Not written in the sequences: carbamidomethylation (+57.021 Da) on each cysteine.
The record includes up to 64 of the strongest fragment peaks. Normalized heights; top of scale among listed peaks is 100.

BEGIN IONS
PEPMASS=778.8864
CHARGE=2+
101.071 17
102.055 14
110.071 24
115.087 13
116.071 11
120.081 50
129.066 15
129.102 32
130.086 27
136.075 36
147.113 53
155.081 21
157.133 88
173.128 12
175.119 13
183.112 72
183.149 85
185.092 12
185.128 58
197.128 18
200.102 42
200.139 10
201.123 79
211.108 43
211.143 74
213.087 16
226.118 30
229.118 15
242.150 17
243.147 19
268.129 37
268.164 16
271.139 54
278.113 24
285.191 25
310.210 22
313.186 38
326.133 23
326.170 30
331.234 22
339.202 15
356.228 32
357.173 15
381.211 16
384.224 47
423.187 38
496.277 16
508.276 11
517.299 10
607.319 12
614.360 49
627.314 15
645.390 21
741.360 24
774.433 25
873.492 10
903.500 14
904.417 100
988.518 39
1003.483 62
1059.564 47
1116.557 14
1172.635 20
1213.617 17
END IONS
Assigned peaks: 904.417 = y7; 201.123 = a2; 1003.483 = y8; 147.113 = y1; 120.081 = imm F; 211.108 = b2-H2O; 423.187 = b4-H2O; 136.075 = imm Y; 129.102 = y1-H2O; 326.170 = internal DPL; 130.086 = y1-NH3; 741.360 = y6; 326.133 = b3-H2O; 310.210 = internal PLV; 1213.617 = y10; 496.277 = y4; 627.314 = y5; 229.118 = b2; 102.055 = a1; 1116.557 = y9; 607.319 = y10++
Putative peptide: EVDPLVYNMTTFK
Posterior probability: 0.99
Lower-ranked matches: none found
Formula: C71H109N15O22S | Theoretical neutral mass: 1555.7592 Da | Mass error: -0.6 ppm | Share of listed intensity explained: 37% | Backbone bonds with an ion: 9 of 12 | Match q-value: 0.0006 | Protein match: Proteasome regulatory particle base subunit (DASC09_044850, A0AAV5QS84) | Position in protein: 142-154 | Neutral mass: 1555.758 Da | Order not fixed by the main ion series: E1-V2, T10-F12

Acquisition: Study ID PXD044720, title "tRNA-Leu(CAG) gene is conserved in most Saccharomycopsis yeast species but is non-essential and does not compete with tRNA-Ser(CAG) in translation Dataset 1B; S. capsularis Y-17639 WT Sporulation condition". The sample comes from Saccharomycopsis capsularis. The sample: strain: Y-17639; genotype: wild type; material: cells; medium: YM agar; time: 24 days; condition: sporulation. Protein cleavage by trypsin. Source instrument: Q Exactive. Multiply charged fragments may be listed at their singly charged m/z, since the data were charge-deconvoluted.